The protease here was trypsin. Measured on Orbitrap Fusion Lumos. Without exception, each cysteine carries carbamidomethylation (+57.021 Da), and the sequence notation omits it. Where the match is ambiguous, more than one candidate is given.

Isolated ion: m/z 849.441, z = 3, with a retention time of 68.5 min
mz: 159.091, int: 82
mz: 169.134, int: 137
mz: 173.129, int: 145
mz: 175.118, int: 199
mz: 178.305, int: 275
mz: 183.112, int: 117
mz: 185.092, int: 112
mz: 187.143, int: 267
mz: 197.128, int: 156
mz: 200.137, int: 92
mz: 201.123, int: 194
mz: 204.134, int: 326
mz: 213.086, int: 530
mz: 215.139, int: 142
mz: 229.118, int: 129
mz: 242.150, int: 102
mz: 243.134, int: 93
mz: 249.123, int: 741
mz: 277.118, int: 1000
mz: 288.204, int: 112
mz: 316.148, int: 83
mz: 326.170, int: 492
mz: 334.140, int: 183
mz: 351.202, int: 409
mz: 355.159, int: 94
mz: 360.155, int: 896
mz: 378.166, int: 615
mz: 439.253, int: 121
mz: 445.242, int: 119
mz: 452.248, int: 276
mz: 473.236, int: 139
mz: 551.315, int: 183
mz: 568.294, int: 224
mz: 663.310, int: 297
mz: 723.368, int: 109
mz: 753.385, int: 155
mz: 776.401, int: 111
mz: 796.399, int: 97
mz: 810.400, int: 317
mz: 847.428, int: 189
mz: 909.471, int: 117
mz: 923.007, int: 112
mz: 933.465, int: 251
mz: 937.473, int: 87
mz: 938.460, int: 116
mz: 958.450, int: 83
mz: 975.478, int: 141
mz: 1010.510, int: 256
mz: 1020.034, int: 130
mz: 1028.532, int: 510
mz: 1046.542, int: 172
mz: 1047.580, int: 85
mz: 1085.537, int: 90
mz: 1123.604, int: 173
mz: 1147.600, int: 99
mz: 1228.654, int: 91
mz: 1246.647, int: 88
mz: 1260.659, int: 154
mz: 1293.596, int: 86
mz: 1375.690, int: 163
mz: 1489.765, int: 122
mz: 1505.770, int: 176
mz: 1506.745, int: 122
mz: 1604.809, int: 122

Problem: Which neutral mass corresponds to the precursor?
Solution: From (m/z − 1.00728) × 3 we get 2545.301 Da.

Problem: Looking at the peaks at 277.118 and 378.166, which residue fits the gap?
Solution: A difference of 101.048 is observed; it matches threonine (T), residue mass 101.048.

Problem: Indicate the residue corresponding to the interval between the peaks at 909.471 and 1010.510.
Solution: Delta = 101.039; match: threonine (T) (residue mass 101.048).

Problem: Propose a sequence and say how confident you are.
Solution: FETIPDLIELDHLTVSGDVTFGK - 0.99

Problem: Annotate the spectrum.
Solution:
m/z 173.13: int TV-CO
m/z 183.11: int TV-H2O
m/z 185.09: int PD-CO
m/z 187.14: int TI-CO
m/z 197.13: int TI-H2O
m/z 201.12: int TV
m/z 204.13: y2
m/z 213.09: int PD
m/z 215.14: int TI
m/z 229.12: int DL
m/z 243.13: int IE
m/z 249.12: a2
m/z 277.12: b2
m/z 316.15: int DVT
m/z 326.17: int IPD
m/z 351.20: y3
m/z 360.16: b3-H2O
m/z 378.17: b3
m/z 439.25: int IPDL
m/z 452.25: y4
m/z 473.24: b4-H2O
m/z 551.32: y5
m/z 568.29: int PDLIE
m/z 723.37: y7
m/z 810.40: y8
m/z 909.47: y9
m/z 1010.51: y10
m/z 1020.03: y19-NH3(2+)
m/z 1028.53: y19(2+)
m/z 1123.60: y11
m/z 1260.66: y12
m/z 1375.69: y13

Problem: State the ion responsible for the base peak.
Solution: At m/z 277.118: b2, corresponding to the first 2 residues (FE), charge 1+.

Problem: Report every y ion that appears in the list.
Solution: y2, y3, y4, y5, y7, y8, y9, y10, y11, y12, y13 and y19.

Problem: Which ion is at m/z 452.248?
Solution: The ion at m/z 452.248 is y4, corresponding to the last 4 residues (TFGK), charge 1+.